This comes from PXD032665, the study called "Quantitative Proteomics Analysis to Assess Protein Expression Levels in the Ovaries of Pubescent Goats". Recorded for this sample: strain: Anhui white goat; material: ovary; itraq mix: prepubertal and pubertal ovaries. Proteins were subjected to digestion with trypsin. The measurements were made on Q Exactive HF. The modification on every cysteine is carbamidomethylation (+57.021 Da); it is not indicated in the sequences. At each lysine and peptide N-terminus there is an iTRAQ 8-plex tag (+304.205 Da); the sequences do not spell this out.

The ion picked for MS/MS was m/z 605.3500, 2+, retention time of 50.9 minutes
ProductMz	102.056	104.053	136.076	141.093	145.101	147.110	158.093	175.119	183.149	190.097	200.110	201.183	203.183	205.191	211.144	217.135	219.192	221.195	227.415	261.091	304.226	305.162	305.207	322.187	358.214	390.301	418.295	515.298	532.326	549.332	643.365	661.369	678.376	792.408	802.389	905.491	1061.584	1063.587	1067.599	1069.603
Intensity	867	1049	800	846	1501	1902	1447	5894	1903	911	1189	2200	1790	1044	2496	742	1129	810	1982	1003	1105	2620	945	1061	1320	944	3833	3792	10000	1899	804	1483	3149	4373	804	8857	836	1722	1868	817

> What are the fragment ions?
[(175.12, "y1"), (322.19, "y2"), (532.33, "y4"), (661.37, "y5"), (792.41, "y6"), (418.30, "b1"), (549.33, "b2"), (678.38, "b3"), (158.09, "y1-17"), (305.16, "y2-17"), (515.30, "y4-17"), (643.37, "y5-18"), (390.30, "a1"), (183.15, "int. PL-28"), (211.14, "int. PL"), (261.09, "int. ME"), (358.21, "int. PLF"), (102.06, "imm. E"), (104.05, "imm. M")]

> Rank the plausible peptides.
1. IMEPLFR | fairly confident

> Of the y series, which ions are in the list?
y1, y2, y4, y5 and y6.

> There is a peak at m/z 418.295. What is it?
The ion b1 accounts for m/z 418.295: the first residue (I), charge 1+.

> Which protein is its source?
Serine/threonine-protein phosphatase 2A 56 kDa regulatory subunit (A0A8C2PCV1), residues 323 to 329 (not unique: other genes encoding it, 10).